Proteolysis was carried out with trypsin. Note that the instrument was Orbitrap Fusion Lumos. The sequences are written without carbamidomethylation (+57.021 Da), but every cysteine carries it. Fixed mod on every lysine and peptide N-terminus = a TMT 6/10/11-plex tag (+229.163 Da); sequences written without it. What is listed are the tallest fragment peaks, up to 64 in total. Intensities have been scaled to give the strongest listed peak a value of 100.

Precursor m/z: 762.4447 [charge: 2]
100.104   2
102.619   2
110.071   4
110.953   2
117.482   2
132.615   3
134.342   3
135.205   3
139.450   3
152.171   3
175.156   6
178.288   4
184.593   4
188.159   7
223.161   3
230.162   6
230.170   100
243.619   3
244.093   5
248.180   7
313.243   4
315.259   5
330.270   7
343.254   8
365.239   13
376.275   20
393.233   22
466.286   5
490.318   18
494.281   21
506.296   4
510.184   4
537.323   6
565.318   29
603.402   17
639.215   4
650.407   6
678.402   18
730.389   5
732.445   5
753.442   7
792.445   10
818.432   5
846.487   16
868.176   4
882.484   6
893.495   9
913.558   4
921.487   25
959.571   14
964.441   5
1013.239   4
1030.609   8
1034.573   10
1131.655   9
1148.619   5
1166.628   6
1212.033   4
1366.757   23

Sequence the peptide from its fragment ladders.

The 2+ precursor ion, m/z 762.4447, has neutral mass 1522.875 Da.

y series | from C-terminus | start H2O + H+ (19.018):
y1 376.275: +357.257 = K(+229.16)
y2 490.318: +114.043 = N
y3 603.402: +113.084 = L/I
y4 732.445: +129.043 = E
y5 846.487: +114.042 = N
y6 959.571: +113.084 = L/I
y7 1030.609: +71.038 = A
y8 1131.655: +101.046 = T
Gap between the last y ion and the whole peptide (MH+): 392.23 = Y with the terminal +229.16

From the N-terminus, the b series, with one proton (1.007) as its origin:
b1 393.233: +392.226 = Y with the terminal +229.16
b2 494.281: +101.048 = T
b3 565.318: +71.037 = A
b4 678.402: +113.084 = L/I
b5 792.445: +114.043 = N
b6 921.487: +129.042 = E
b7 1034.573: +113.086 = L/I
b8 1148.619: +114.046 = N
Last b ion to MH+ minus water: 357.25 = K(+229.16)

The peptide YTAINEINK is the match, with a theoretical mass of 1522.876 Da. The masses do not tell L from I, so that choice is not read from the ladders.

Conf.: 99%
Identified fragments: tag ion 230.170; NE internal 244.093; a1 365.239; y1 376.275; b1 393.233; a2 466.286; y2 490.318; b2 494.281; a3 537.323; b3 565.318; y3 603.402; a4 650.407; b4 678.402; y4 732.445; prec-H2O^2+ 753.442; b5 792.445; y5 846.487; a6 893.495; b6 921.487; y6 959.571; y7 1030.609; b7 1034.573; y8 1131.655; b8 1148.619